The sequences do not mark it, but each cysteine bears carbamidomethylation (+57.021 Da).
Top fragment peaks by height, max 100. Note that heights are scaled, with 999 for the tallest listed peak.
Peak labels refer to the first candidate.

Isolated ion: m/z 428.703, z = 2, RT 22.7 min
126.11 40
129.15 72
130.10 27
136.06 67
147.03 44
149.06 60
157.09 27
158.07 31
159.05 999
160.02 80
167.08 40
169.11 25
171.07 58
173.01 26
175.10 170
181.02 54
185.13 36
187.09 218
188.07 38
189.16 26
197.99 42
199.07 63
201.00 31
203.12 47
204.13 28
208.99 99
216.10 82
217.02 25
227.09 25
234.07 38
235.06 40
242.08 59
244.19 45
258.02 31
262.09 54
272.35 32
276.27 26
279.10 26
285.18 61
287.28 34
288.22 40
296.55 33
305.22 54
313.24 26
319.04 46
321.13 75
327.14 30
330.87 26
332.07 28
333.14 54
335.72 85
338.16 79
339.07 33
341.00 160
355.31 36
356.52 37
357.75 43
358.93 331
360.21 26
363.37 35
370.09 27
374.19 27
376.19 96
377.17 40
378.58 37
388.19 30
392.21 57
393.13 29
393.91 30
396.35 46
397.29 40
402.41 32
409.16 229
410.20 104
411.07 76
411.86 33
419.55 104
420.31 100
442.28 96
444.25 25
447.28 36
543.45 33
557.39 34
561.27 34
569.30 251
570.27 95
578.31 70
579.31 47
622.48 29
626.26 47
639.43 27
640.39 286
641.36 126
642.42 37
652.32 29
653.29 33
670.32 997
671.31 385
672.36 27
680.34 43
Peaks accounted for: [(175.10, "y1 +R"), (338.16, "y2 +Y"), (409.16, "y3 +A"), (569.30, "y4 +C"), (670.32, "y5 +T"), (335.72, "y5++"), (187.09, "b2 +SV"), (288.22, "b3 +T"), (652.32, "y5-H2O"), (376.19, "y6-H2O++"), (169.11, "b2-H2O"), (159.05, "a2"), (419.55, "precursor-H2O++"), (136.06, "imm. Y"), (570.27, "y4 isotope"), (671.31, "y5 isotope")]
Interpretation: SVTCAYR
Match confidence: 90%
Elemental formula: C35H57N11O12S | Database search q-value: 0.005 | Measured neutral mass: 855.391 Da | Stretches of unproven order: S1-V2

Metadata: Protease: trypsin. The spectra come from Orbitrap Fusion, and fragmentation was by HCD. Fragment masses are of low resolution, good to about 0.5 m/z.